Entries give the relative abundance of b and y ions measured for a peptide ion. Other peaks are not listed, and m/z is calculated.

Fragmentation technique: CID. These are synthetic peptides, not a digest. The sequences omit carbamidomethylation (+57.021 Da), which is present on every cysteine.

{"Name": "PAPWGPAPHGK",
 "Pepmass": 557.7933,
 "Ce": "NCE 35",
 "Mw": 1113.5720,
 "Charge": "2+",
 "masses": [169.097, 204.134, 255.145, 266.150, 332.182, 341.193, 425.222, 438.246, 452.229, 456.230, 473.748, 484.741, 509.251, 509.267, 509.283, 606.303, 606.336, 663.357, 677.341, 774.393, 849.437, 911.452, 946.489, 968.474, 1017.526],
 "heights": [2, 1, 1, 2, 1, 1, 1, 2, 2, 1, 100, 1, 9, 9, 9, 6, 6, 9, 2, 1, 2, 2, 13, 1, 1],
 "label": ["b2+", "y2+", "y5++", "b3+", "y7++", "y3+", "y8++", "y4+", "b4+", "b9++", "y9++", "b10++", "b5+", "y10++", "y5+", "b6+", "y6+", "y7+", "b7+", "b8+", "y8+", "b9+", "y9+", "b10+", "y10+"]}

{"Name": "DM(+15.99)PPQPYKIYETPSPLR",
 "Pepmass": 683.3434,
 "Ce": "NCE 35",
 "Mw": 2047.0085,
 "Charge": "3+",
 "masses": [236.648, 263.070, 285.174, 288.203, 335.698, 360.122, 385.256, 400.219, 457.175, 472.288, 481.751, 538.293, 543.768, 569.341, 585.234, 602.340, 625.300, 670.388, 689.821, 732.398, 740.345, 788.871, 796.428, 799.431, 832.387, 844.954, 845.350, 880.914, 893.480, 937.456, 962.494, 966.998, 973.445, 1075.578, 1086.529, 1249.592, 1366.737, 1378.635, 1463.789, 1479.682],
 "heights": [1, 9, 3, 1, 2, 1, 2, 1, 1, 3, 2, 1, 3, 33, 6, 2, 11, 9, 1, 12, 25, 1, 1, 12, 1, 10, 10, 1, 100, 1, 4, 1, 1, 1, 3, 1, 1, 1, 1, 1],
 "label": ["y4++", "b2+", "y5++", "y2+", "y6++", "b3+", "y3+", "y7++", "b4+", "y4+", "y8++", "y9++", "b9++", "y5+", "b5+", "y10++", "b10++", "y6+", "b11++", "y12++", "b12++", "b13++", "y13++", "y7+", "b14++", "y14++", "b7+", "b15++", "y15++", "b16++", "y8+", "y16++", "b8+", "y9+", "b9+", "b10+", "y11+", "b11+", "y12+", "b12+"]}

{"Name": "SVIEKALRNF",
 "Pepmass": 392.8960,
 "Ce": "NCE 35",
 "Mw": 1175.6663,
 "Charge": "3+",
 "masses": [166.086, 187.108, 275.161, 279.168, 280.129, 300.192, 310.679, 314.687, 371.229, 429.234, 436.230, 439.248, 495.790, 506.301, 545.324, 549.314, 557.329, 620.352, 628.366, 741.451, 748.446, 877.489],
 "heights": [2, 8, 1, 1, 1, 1, 1, 1, 1, 1, 1, 2, 100, 9, 1, 1, 1, 1, 1, 1, 1, 1],
 "label": ["y1+", "b2+", "y4++", "b5++", "y2+", "b3+", "y5++", "b6++", "b7++", "b4+", "y3+", "y7++", "y8++", "b9++", "y9++", "y4+", "b5+", "y5+", "b6+", "b7+", "y6+", "y7+"]}

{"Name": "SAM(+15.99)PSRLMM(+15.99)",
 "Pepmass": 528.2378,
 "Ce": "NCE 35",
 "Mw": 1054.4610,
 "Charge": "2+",
 "masses": [159.076, 166.053, 297.094, 306.112, 327.159, 375.685, 380.195, 403.165, 410.178, 449.203, 484.722, 490.197, 566.279, 646.298, 653.311, 750.364, 759.382, 890.422, 897.399, 968.436],
 "heights": [1, 4, 5, 9, 1, 1, 1, 1, 5, 98, 4, 2, 1, 5, 2, 100, 6, 6, 3, 1],
 "label": ["b2+", "y1+", "y2+", "b3+", "y5++", "y6++", "b7++", "b4+", "y3+", "y7++", "y8++", "b5+", "y4+", "b6+", "y5+", "y6+", "b7+", "b8+", "y7+", "y8+"]}

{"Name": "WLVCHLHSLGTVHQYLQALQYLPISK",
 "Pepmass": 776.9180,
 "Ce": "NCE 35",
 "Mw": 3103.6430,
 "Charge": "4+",
 "masses": [234.145, 279.186, 300.171, 316.162, 345.173, 347.229, 382.867, 399.239, 405.210, 424.747, 444.282, 468.580, 473.739, 481.289, 514.266, 517.255, 557.366, 559.270, 567.982, 602.308, 611.307, 637.379, 649.002, 653.695, 691.389, 691.688, 696.329, 702.366, 715.367, 718.911, 720.400, 720.429, 753.061, 766.086, 795.748, 803.781, 809.413, 834.925, 848.488, 849.467, 851.470, 887.797, 901.004, 902.811, 916.457, 920.148, 946.472, 951.528, 957.842, 961.572, 972.999, 986.853, 1032.609, 1033.504, 1036.581, 1037.028, 1072.547, 1129.089, 1146.588, 1148.626, 1160.667, 1193.118, 1203.609, 1273.698, 1273.751, 1274.650, 1304.657, 1353.713, 1379.718, 1403.725, 1436.815, 1701.932],
 "heights": [2, 1, 3, 2, 2, 1, 3, 2, 3, 4, 31, 4, 4, 8, 3, 7, 21, 17, 1, 4, 13, 2, 11, 6, 31, 31, 5, 21, 100, 7, 53, 53, 21, 8, 30, 4, 3, 3, 49, 31, 15, 42, 4, 6, 6, 6, 2, 1, 7, 18, 14, 12, 8, 7, 16, 16, 91, 8, 2, 1, 6, 16, 1, 2, 2, 6, 1, 1, 1, 1, 1, 1],
 "label": ["y2+", "y5++", "b2+", "b7+++", "b8+++", "y3+", "b9+++", "b3+", "b6++", "y7++", "y4+", "b12+++", "b7++", "y8++", "b13+++", "b8++", "y5+", "b4+", "y14+++", "b10++", "b15+++", "y11++", "b16+++", "y17+++", "y18+++", "b17+++", "b5+", "b12++", "b18+++", "y12++", "y19+++", "y6+", "b19+++", "y20+++", "b20+++", "y21+++", "b6+", "b14++", "y7+", "y22+++", "y14++", "b22+++", "y15++", "y23+++", "b15++", "b23+++", "b7+", "y16++", "b24+++", "y8+", "b16++", "b25+++", "y9+", "b8+", "y18++", "b17++", "b18++", "b19++", "b9+", "y20++", "y10+", "b20++", "b10+", "y22++", "y11+", "b21++", "b11+", "y23++", "b23++", "b12+", "y12+", "y14+"]}

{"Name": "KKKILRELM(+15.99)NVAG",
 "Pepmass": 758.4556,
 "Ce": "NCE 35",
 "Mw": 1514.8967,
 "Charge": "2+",
 "masses": [246.145, 257.197, 360.188, 384.284, 385.292, 453.229, 498.376, 505.348, 507.223, 566.313, 578.865, 611.460, 620.307, 630.361, 635.887, 685.421, 694.408, 720.940, 749.350, 767.561, 896.604, 905.451, 1009.688, 1018.535, 1131.619, 1156.724, 1259.714, 1270.766, 1369.835, 1387.809],
 "heights": [1, 2, 1, 1, 1, 1, 2, 1, 2, 1, 4, 3, 2, 4, 9, 100, 16, 77, 39, 2, 2, 4, 6, 5, 4, 2, 5, 1, 1, 1],
 "label": ["y3+", "b2+", "y4+", "b6++", "b3+", "y8++", "b4+", "b8++", "y5+", "y10++", "b9++", "b5+", "y6+", "y11++", "b10++", "b11++", "y12++", "b12++", "y7+", "b6+", "b7+", "y8+", "b8+", "y9+", "y10+", "b9+", "y11+", "b10+", "b11+", "y12+"]}

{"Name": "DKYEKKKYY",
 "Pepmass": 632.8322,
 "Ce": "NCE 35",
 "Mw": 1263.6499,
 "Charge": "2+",
 "masses": [182.081, 244.129, 301.171, 345.145, 365.218, 407.193, 473.239, 511.271, 536.235, 542.295, 575.319, 601.334, 664.330, 729.429, 792.425, 858.472, 920.520, 1021.535, 1083.583, 1149.630],
 "heights": [6, 5, 1, 1, 2, 2, 3, 5, 6, 100, 19, 10, 3, 4, 11, 40, 2, 18, 24, 1],
 "label": ["y1+", "b2+", "y4++", "y2+", "y5++", "b3+", "y3+", "y7++", "b4+", "b8++", "y8++", "y4+", "b5+", "y5+", "b6+", "y6+", "b7+", "y7+", "b8+", "y8+"]}

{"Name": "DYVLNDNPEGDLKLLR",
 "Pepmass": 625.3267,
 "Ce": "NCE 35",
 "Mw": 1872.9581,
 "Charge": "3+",
 "masses": [201.147, 265.195, 279.098, 288.203, 321.737, 378.166, 379.250, 401.287, 407.761, 472.282, 491.250, 520.809, 529.382, 577.830, 605.293, 635.344, 642.466, 692.365, 720.320, 737.346, 748.907, 757.493, 798.441, 814.515, 834.363, 850.430, 931.416, 943.557, 1040.610, 1060.458, 1117.480, 1154.653, 1232.507, 1269.680, 1345.591, 1595.875],
 "heights": [1, 1, 15, 1, 1, 17, 2, 1, 1, 1, 5, 4, 1, 7, 3, 13, 1, 50, 1, 1, 100, 1, 51, 1, 1, 1, 1, 1, 1, 1, 1, 1, 1, 1, 1, 1],
 "label": ["y3++", "y4++", "b2+", "y2+", "y5++", "b3+", "y6++", "y3+", "y7++", "y8++", "b4+", "y9++", "y4+", "y10++", "b5+", "y11++", "y5+", "y12++", "b6+", "b13++", "y13++", "y6+", "y14++", "y7+", "b7+", "b15++", "b8+", "y8+", "y9+", "b9+", "b10+", "y10+", "b11+", "y11+", "b12+", "y14+"]}

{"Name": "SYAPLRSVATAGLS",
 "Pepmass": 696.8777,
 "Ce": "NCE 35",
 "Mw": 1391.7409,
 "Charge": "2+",
 "masses": [219.134, 251.103, 276.155, 322.140, 347.193, 419.193, 431.243, 437.743, 448.240, 473.261, 519.277, 523.785, 532.277, 536.311, 559.304, 571.830, 587.814, 618.346, 644.356, 653.362, 688.378, 705.378, 775.410, 861.479, 874.478, 945.515, 974.563, 1046.563, 1071.616, 1117.600, 1142.653, 1174.621, 1287.706],
 "heights": [1, 2, 3, 3, 4, 1, 1, 1, 7, 1, 10, 1, 1, 14, 5, 16, 40, 2, 100, 1, 17, 1, 2, 2, 14, 21, 1, 16, 12, 20, 2, 11, 1],
 "label": ["y2+", "b2+", "y3+", "b3+", "y4+", "b4+", "y9++", "b8++", "y5+", "b9++", "y6+", "b10++", "b5+", "y11++", "b11++", "y12++", "b12++", "y7+", "b13++", "y13++", "b6+", "y8+", "b7+", "y9+", "b8+", "b9+", "y10+", "b10+", "y11+", "b11+", "y12+", "b12+", "b13+"]}